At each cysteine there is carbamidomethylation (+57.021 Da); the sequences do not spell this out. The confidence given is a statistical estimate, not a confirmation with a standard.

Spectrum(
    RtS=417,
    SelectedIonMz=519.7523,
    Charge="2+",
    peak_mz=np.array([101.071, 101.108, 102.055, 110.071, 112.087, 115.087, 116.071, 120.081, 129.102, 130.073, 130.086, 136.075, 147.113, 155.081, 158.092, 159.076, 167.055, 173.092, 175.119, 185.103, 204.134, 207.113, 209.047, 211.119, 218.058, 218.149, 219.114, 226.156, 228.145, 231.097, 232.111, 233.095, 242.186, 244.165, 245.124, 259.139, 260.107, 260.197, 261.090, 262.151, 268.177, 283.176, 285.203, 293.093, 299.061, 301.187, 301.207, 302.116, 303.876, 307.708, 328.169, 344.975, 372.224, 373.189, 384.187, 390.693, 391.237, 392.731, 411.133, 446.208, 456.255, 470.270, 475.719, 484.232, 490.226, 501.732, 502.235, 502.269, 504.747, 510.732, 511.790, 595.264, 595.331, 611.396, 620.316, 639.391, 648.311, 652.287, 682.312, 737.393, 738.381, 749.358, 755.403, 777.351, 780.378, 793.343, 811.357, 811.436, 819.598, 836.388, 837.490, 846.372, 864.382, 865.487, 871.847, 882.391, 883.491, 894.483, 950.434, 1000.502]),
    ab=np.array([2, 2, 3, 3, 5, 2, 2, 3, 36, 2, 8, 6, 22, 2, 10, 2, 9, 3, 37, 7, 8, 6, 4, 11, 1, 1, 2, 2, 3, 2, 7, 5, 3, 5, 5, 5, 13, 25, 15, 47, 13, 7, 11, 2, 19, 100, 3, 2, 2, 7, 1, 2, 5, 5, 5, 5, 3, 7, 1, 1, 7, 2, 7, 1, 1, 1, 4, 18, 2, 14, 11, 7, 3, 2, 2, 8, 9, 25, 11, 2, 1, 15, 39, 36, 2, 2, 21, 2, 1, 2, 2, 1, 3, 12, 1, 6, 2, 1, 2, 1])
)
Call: AREGSFESR (very strong)
Modified residues: none
Elemental formula: C42H67N15O16
Mass error: +1.0 ppm
Backbone bonds with an ion: 6 of 8
Assigned peaks: imm. E (102.055) | imm. R-NH3 (112.087) | imm. F (120.081) | y1-NH3 (158.092) | y1 (175.119) | b2-NH3 (211.119) | b2 (228.145) | y2-NH3 (245.124) | y2 (262.151) | y8-NH3^2+ (475.719) | y8^2+ (484.232) | a6 (620.316) | b6 (648.311) | y6 (682.312) | a7 (749.358) | b7 (777.351) | y7-H2O (793.343) | y7 (811.357) | a8 (836.388) | b8-H2O (846.372) | b8 (864.382) | y8-NH3 (950.434)

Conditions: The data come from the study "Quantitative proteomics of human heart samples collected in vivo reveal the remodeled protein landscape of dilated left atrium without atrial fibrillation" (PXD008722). Organism of origin: Homo sapiens. Experimental condition: material: right atrium biopsy; clinical group: mitral valve regurgitation; fraction: 6. The proteins underwent trypsin digestion. For these measurements the instrument was Q Exactive and fragmentation was done by HCD.